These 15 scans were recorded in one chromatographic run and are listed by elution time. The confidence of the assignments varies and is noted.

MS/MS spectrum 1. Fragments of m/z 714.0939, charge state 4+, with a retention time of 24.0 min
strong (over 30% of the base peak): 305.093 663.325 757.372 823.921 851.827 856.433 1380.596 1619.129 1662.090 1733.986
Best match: KVEDGEVVAVTEESKEETTEGQTETK as its M+1 isotope - 60%
Annotated peaks:
- 663.325: y6
- 757.372: b7
- 856.433: b8

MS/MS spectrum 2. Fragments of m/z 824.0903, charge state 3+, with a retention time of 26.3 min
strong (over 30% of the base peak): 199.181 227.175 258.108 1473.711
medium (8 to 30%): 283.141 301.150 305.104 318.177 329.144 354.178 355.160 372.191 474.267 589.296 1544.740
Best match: LLAGEAASAAAAPAADKEATTN[Deamidated]GVNGK - 55%
Annotated peaks:
- 199.181: a2
- 227.175: b2
- 258.108: AGE internal
- 301.150: y3-NH3
- 318.177: y3
- 329.144: AGEA internal
- 355.160: PAAD internal
- 474.267: y5
- 589.296: y6
- 1473.711: y15
- 1544.740: y16

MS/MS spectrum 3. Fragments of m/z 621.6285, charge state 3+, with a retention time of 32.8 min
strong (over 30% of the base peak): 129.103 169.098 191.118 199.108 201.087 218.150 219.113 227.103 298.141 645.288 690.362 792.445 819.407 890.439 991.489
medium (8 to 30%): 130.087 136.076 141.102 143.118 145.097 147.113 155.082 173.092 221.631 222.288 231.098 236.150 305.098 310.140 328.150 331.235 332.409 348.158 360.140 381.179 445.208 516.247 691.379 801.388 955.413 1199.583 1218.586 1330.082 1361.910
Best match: FAEPAEPETAETEEIAK as its M+1 isotope - 99%
Formula: C81H124N18O32
Bond coverage: 12 of 16
Order not fixed by the main ion series: F1-A2, P7-E8, T12-E14
Annotated peaks:
- 129.103: y1-H2O
- 130.087: y1-NH3
- 141.102: PA-CO internal
- 145.097: TA-CO internal
- 147.113: y1
- 155.082: TA-H2O internal
- 169.098: PA internal
- 173.092: TA internal
- 191.118: a2
- 199.108: EP-CO internal
- 201.087: AE internal
- 218.150: y2
- 219.113: b2
- 227.103: EP internal
- 231.098: ET internal
- 298.141: AEP internal
- 310.140: PET-H2O internal
- 328.150: PET internal
- 331.235: y3
- 348.158: b3
- 360.140: ETE internal
- 445.208: b4
- 516.247: b5
- 645.288: b6
- 690.362: y6
- 801.388: y7-H2O
- 819.407: y7
- 890.439: y8
- 991.489: y9
- 1199.583: y11-H2O

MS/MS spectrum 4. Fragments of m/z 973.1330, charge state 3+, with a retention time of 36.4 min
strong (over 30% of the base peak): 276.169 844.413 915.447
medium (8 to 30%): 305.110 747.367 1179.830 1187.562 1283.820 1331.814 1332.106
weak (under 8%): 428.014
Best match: TGN[Deamidated]GPVSANALTGTASTGATGSQAPPATSDTR - 45%; TGNGPVSAN[Deamidated]ALTGTASTGATGSQAPPATSDTR - 10%
Annotated peaks, taking the likeliest candidate:
- 276.169: y2
- 747.367: y7
- 844.413: y8
- 915.447: y9
- 1187.562: y12

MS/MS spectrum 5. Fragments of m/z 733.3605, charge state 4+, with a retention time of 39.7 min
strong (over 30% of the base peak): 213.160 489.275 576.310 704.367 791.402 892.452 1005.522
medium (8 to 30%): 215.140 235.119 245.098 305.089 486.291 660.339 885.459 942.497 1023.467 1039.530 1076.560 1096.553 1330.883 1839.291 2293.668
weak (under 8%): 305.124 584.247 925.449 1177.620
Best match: TISDFPHPDEEHTVEVGPGPNTSPLEK as its M+1 isotope - 60%
Annotated peaks:
- 215.140: b2
- 486.291: y4
- 885.459: y8
- 925.449: y9-NH3
- 942.497: y9
- 1039.530: y10
- 1096.553: y11
- 1177.620: y12-H2O

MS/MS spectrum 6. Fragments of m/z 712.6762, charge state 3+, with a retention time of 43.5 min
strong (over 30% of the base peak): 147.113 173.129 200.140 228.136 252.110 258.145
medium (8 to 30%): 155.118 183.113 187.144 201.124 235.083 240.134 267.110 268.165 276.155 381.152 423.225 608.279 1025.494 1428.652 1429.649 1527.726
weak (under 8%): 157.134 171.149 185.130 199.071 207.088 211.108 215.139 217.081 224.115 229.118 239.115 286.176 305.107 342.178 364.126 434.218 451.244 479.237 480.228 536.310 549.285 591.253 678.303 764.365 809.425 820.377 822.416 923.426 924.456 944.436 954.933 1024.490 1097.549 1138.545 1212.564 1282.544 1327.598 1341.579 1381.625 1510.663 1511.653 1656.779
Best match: NINHEVTDDEFRELFEK as its M+1 isotope - 99%
Formula: C93H139N25O33
Bond coverage: 12 of 16
Order not fixed by the main ion series: N1-I2, E10-E13
Annotated peaks:
- 147.113: y1
- 173.129: VT-CO internal
- 183.113: VT-H2O internal
- 199.071: TD-H2O internal
- 200.140: a2
- 201.124: VT internal
- 211.108: b2-NH3
- 217.081: TD internal
- 224.115: NH-CO internal
- 228.136: b2
- 229.118: EV internal
- 239.115: HE-CO internal
- 252.110: NH internal
- 258.145: y2-H2O
- 267.110: HE internal
- 276.155: y2
- 342.178: b3
- 381.152: NHE internal
- 423.225: y3
- 451.244: a4
- 479.237: b4
- 536.310: y4
- 549.285: y8²⁺
- 591.253: b5-NH3
- 608.279: b5
- 764.365: y12²⁺
- 820.377: y13-NH3²⁺
- 923.426: b8
- 1097.549: y8
- 1327.598: y10
- 1428.652: y11
- 1429.649: y11 13C
- 1527.726: y12
- 1656.779: y13

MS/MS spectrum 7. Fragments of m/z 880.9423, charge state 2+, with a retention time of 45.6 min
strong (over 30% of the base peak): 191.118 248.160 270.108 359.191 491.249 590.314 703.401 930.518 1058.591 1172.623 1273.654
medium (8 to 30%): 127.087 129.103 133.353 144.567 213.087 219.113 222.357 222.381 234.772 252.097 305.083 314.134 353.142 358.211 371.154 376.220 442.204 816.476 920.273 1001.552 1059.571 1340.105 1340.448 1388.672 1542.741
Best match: AFGPDTNGANLLVDQTK - 99%
Formula: C76H121N21O27
Bond coverage: 12 of 16
Order not fixed by the main ion series: A1-F2, G3-D5, T16-K17
Annotated peaks:
- 129.103: y1-H2O
- 191.118: a2
- 213.087: PD internal
- 219.113: b2
- 248.160: y2
- 270.108: GPD internal
- 314.134: PDT internal
- 358.211: y3-H2O
- 359.191: y3-NH3
- 371.154: GPDT internal
- 376.220: y3
- 491.249: y4
- 590.314: y5
- 703.401: y6
- 816.476: y7
- 930.518: y8
- 1001.552: y9
- 1058.591: y10
- 1172.623: y11
- 1273.654: y12

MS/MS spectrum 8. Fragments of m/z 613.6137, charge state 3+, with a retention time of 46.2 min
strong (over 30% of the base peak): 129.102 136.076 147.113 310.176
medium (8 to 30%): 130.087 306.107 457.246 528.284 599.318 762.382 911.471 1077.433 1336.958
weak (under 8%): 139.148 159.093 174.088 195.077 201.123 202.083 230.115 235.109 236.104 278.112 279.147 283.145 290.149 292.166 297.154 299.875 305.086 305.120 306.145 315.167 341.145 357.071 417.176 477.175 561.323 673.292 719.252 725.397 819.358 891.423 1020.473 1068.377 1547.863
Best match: NPQDITQEEYAAFYK with a sodium ion in place of a proton (+21.982 Da); the site is not settled - 90%
Annotated peaks:
- 129.102: y1-H2O
- 130.087: y1-NH3
- 136.076: Y immonium
- 147.113: y1
- 195.077: b2-NH3
- 230.115: TQ internal
- 235.109: YA internal
- 290.149: AAF internal
- 292.166: y2-H2O
- 306.145: YAA internal
- 310.176: y2
- 457.246: y3
- 477.175: b4
- 528.284: y4
- 599.318: y5
- 673.292: b6-H2O
- 762.382: y6
- 819.358: b7
- 891.423: y7
- 1020.473: y8
- 1077.433: b9

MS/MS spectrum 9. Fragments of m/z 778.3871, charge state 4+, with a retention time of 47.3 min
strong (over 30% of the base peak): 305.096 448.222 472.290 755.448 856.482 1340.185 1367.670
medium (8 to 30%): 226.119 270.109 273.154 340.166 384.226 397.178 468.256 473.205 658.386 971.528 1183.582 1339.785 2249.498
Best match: DATQGVGSGVFAAGGPQGGKPSPDDTPSVPLSR as its M+1 isotope - 85%
Formula: C132H209N39O48
Bond coverage: 8 of 32
Order not fixed by the main ion series: D1-G5, V6-K20, P21-S22, P23-D24, S28-V29, P30-R33
Annotated peaks:
- 226.119: PQ internal
- 270.109: b3-H2O
- 468.256: PQGGK internal
- 472.290: y4
- 473.205: b5
- 658.386: y6
- 755.448: y7
- 856.482: y8
- 971.528: y9
- 1183.582: y11
- 1367.670: y13

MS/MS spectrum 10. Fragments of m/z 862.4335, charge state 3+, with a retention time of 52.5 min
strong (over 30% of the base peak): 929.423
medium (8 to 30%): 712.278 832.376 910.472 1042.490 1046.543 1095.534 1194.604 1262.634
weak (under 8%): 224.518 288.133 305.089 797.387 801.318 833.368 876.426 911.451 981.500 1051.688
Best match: NVHNGPISGVAFSYVIPPAESDDAK as its M+1 isotope - 60%
Annotated peaks:
- 832.376: y8
- 876.426: b9
- 929.423: y9
- 1042.490: y10
- 1046.543: b11
- 1262.634: b13-H2O

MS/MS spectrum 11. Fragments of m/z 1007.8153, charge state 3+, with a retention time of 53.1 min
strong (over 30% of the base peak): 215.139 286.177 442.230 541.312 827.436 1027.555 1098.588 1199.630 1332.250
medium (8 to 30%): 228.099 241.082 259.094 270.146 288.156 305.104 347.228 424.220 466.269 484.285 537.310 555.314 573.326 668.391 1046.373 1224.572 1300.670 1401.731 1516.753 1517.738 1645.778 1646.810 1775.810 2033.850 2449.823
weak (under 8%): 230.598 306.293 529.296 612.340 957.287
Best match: TLASSILGDEEEEEDTTTASINTAGHSLK as its M+2 isotope - 99%
Formula: C124H203N33O54
Bond coverage: 15 of 28
Order not fixed by the main ion series: T1-L2, S4-I6, L7-E13, S20-I21, N22-T23, S27-K29
Annotated peaks:
- 215.139: b2
- 241.082: EE-H2O internal
- 259.094: EE internal
- 270.146: SSI-H2O internal
- 286.177: b3
- 288.156: SSI internal
- 347.228: y3
- 442.230: b5-H2O
- 466.269: y4-H2O
- 484.285: y4
- 541.312: y5
- 555.314: b6-H2O
- 573.326: b6
- 612.340: y6
- 668.391: b7-H2O
- 827.436: y8
- 1027.555: y10
- 1098.588: y11
- 1199.630: y12
- 1300.670: y13
- 1401.731: y14
- 1516.753: y15
- 1645.778: y16

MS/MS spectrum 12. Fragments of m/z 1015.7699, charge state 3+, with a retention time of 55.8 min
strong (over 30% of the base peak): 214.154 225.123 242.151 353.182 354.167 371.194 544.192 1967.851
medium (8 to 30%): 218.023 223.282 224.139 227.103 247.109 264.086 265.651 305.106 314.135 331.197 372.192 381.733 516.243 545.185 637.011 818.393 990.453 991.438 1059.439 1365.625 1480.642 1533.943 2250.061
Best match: QLEYPESDDPNEFDLFDGDREQEEK as its M+1 isotope - 85%; QLEYPESDDPN[Deamidated]EFDLFDGDREQEEK - 5%
A deamidated peptide is hard to tell from a heavier isotope of the unmodified one.
Formula: C130H186N32O53
Bond coverage: 7 of 24
Order not fixed by the main ion series: Q1-L2, Y4-D9, P10-F13, L15-D17, G18-D19, R20-K25
Annotated peaks, taking the likeliest candidate:
- 214.154: a2
- 224.139: b2-H2O
- 225.123: b2-NH3
- 227.103: PE internal
- 242.151: b2
- 314.135: PES internal
- 353.182: b3-H2O
- 354.167: b3-NH3
- 371.194: b3
- 516.243: b4-H2O
- 818.393: y6
- 990.453: y8
- 1059.439: b9-H2O
- 1365.625: y11
- 1480.642: y12
- 1967.851: y16

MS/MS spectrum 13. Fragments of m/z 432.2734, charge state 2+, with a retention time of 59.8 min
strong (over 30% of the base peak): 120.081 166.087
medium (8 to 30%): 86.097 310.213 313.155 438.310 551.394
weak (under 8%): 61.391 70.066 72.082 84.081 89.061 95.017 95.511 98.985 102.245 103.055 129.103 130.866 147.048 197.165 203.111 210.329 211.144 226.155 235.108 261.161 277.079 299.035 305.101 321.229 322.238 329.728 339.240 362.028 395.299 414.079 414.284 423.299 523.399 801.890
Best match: KPLVIFF - 95%
Formula: C46H70N8O8
Bond coverage: 5 of 6
Order not fixed by the main ion series: K1-P2
Annotated peaks:
- 70.066: P immonium
- 72.082: V immonium
- 84.081: K-NH3 immonium
- 86.097: L/I immonium
- 120.081: F immonium
- 166.087: y1
- 211.144: b4-NH3²⁺
- 226.155: b2
- 261.161: IF internal
- 310.213: PLV internal
- 313.155: y2
- 321.229: b3-H2O
- 339.240: b3
- 423.299: PLVI internal
- 438.310: b4
- 523.399: a5
- 551.394: b5

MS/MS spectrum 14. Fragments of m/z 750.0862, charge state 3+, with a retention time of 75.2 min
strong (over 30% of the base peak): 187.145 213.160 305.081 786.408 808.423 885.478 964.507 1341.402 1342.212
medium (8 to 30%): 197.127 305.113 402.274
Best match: TDKNVLDVLATIGVYQDGVVK as its M+1 isotope - 90%
Formula: C100H167N25O33
Bond coverage: 5 of 20
Order not fixed by the main ion series: T1-D7, L9-I12, G13-V14, Y15-D17, G18-K21
Annotated peaks:
- 213.160: VL internal
- 402.274: y4
- 786.408: b7
- 808.423: y7
- 885.478: b8
- 964.507: y9

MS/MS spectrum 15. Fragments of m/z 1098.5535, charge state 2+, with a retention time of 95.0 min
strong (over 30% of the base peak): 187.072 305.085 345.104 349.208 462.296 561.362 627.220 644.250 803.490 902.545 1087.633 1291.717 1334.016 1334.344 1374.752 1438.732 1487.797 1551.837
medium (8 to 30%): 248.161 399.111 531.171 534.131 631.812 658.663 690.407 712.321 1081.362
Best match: DADDNLLM[Oxidation]GFNAVLEVLTTK as its M+1 isotope - 99%
Formula: C95H155N23O34S
Bond coverage: 12 of 19
Order not fixed by the main ion series: D1-A2, D3-N5, L7-M8, G9-F10, N11-A12, T19-K20
Annotated peaks:
- 187.072: b2
- 248.161: y2
- 345.104: DDN internal
- 349.208: y3
- 399.111: b4-H2O
- 462.296: y4
- 531.171: b5
- 561.362: y5
- 627.220: b6-NH3
- 644.250: b6
- 690.407: y6
- 803.490: y7
- 902.545: y8
- 1087.633: y10
- 1291.717: y12
- 1551.837: y14

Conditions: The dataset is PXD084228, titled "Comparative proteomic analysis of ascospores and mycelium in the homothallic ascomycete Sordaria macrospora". The origin of the sample is Sordaria macrospora. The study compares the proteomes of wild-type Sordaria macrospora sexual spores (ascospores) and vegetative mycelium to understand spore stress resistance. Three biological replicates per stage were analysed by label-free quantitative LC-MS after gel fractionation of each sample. The protease used was trypsin. Spectra were acquired by HCD fragmentation; the instrument was Q Exactive HF.